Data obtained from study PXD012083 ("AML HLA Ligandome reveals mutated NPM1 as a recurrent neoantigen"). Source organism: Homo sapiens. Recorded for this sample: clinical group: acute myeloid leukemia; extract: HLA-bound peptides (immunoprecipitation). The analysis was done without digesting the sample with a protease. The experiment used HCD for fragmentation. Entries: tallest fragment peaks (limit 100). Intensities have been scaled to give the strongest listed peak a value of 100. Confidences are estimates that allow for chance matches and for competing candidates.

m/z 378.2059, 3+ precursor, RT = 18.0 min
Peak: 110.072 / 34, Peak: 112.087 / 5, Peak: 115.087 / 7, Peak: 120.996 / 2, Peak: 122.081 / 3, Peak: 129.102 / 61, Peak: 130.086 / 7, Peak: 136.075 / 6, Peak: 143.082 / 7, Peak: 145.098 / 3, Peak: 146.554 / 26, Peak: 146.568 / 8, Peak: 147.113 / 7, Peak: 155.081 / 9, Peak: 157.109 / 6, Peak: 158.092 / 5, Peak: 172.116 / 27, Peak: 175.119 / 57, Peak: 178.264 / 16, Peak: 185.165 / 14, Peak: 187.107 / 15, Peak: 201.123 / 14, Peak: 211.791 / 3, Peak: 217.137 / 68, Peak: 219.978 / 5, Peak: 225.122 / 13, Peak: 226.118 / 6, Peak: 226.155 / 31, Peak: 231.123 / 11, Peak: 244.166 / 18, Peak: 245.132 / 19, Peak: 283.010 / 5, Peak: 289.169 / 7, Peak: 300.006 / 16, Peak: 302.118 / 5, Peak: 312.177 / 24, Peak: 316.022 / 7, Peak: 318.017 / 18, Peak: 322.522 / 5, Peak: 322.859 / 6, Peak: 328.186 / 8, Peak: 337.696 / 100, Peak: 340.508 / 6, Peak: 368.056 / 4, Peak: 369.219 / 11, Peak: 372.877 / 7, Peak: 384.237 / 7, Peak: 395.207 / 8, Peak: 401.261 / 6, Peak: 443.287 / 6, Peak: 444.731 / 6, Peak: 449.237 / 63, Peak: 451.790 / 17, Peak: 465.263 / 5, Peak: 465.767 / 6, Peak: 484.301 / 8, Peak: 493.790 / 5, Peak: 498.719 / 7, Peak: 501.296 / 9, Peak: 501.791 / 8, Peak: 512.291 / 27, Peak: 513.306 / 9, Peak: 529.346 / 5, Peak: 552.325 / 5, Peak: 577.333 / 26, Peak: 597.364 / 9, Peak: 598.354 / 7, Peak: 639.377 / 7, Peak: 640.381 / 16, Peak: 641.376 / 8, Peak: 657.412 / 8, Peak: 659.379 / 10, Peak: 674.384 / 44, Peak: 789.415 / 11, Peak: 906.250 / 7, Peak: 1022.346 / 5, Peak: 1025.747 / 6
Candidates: {"MLVDPKHHR": "near certain, 99%"}
Monoisotopic mass: 1131.5971 Da; Error: -1.1 ppm; Explained intensity: 47%; Bond coverage: 7 of 8; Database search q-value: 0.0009; Protein match: Vigilin (HDLBP, Q00341); Location: 805-813; Protein's organism: Homo sapiens; Neutral mass: 1131.596 Da
Matched peaks:
y1: 175.119
y2: 312.177
y3: 449.237
y3 2+: 225.122
y4: 577.333
y4 2+: 289.169
y5: 674.384
y5 2+: 337.696
y6: 789.415
y6 2+: 395.207
b2: 245.132
y1-H2O: 157.109
y1-NH3: 158.092
a2: 217.137
internal-PK: 226.155
internal-LVD: 328.186
H immonium: 110.072
R-NH3 immonium: 112.087